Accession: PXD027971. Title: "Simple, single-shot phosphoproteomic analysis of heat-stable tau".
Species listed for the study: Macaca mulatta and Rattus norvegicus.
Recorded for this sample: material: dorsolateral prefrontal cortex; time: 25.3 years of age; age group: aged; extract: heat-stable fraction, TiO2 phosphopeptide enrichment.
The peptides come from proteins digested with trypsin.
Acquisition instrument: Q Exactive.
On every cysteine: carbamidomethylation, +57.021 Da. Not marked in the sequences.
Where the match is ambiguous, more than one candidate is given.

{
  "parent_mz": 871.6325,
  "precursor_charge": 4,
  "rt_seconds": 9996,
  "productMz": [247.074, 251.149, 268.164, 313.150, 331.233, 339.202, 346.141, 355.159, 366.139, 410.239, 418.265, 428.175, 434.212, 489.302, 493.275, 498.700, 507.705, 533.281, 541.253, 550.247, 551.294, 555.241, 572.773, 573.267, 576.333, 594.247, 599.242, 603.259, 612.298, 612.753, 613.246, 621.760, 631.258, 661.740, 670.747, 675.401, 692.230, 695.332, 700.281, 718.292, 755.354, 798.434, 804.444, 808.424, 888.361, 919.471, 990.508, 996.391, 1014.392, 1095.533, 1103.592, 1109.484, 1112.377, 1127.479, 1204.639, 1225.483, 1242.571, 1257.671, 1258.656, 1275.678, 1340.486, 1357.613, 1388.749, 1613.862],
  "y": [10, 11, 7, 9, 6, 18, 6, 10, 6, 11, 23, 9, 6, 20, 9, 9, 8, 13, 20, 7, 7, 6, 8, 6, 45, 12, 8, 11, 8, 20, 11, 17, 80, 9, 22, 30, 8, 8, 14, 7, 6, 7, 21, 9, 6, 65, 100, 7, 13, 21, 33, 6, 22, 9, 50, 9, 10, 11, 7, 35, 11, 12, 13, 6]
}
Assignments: y3 +LAK 331.233, y4 +S 418.265, y5 +A 489.302, y6 +S 576.333, y7 +V 675.401, y8 +E 804.444, y9 +D 919.471, y10 +A 990.508, y11 +L 1103.592, y12 +T 1204.639, y13 +A 1275.678, y14 +L 1388.749, y16 +PQ 1613.862, b2 +HL 251.149, b5 +S(+79.97)NV 631.258, b6 +S 718.292, y13-H2O 1257.671, y13-NH3 1258.656, y16-H2O++ 798.434, b4-H3PO4 434.212, b5-H3PO4 533.281, b5-H2O 613.246, b6-H2O 700.281, b8-H3PO4 888.361, b10-H3PO4 1112.377, b12-H3PO4 1340.486, b12-H3PO4++ 670.747, internal DM 247.074, internal SPQ 313.150, internal PQL 339.202, internal DMV 346.141, internal PQLA 410.239, internal DSPQ 428.175
Potential peptides:
  HLS(+79.97)NVSS(+79.97)TGS(+79.97)IDMVDSPQLATLADEVSASLAK (40%)
  HLS(+79.97)NVSST(+79.97)GS(+79.97)IDMVDSPQLATLADEVSASLAK (15%)
  HLS(+79.97)NVS(+79.97)STGS(+79.97)IDMVDSPQLATLADEVSASLAK (10%)
  HLS(+79.97)NVSS(+79.97)TGSIDMVDS(+79.97)PQLATLADEVSASLAK (10%)
The peaks do not settle the modification site.